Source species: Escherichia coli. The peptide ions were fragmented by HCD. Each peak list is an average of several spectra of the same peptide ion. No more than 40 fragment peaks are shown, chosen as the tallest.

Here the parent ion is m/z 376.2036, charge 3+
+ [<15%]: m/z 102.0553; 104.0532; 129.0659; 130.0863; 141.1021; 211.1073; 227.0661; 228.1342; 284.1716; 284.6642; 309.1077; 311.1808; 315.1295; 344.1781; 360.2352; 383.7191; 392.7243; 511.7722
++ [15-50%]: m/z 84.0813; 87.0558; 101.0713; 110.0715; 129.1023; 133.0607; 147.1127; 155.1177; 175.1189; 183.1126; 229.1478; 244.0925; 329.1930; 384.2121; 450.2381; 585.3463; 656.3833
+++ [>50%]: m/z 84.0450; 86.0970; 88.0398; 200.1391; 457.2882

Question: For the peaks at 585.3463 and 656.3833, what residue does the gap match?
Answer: Gap 71.0370: alanine (A), residue mass 71.0371.

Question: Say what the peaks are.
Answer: 84.0450 (imm. Q-NH3), 84.0813 (imm. K-NH3), 86.0970 (imm. L/I), 87.0558 (a1), 88.0398 (imm. D), 101.0713 (imm. Q), 129.1023 (y1-H2O), 130.0863 (y1-NH3), 147.1127 (y1), 200.1391 (a2), 211.1073 (b2-NH3), 228.1342 (b2), 229.1478 (y4^2+), 244.0925 (int(DQ)), 284.6642 (y5-NH3^2+), 311.1808 (int(PGR)), 315.1295 (int(DQA)), 360.2352 (y3), 384.2121 (y7-NH3^2+), 392.7243 (y7^2+), 450.2381 (y8^2+), 457.2882 (y4), 585.3463 (y5), 656.3833 (y6)

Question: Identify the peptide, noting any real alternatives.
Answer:
  NLDQAQPGRK, near certain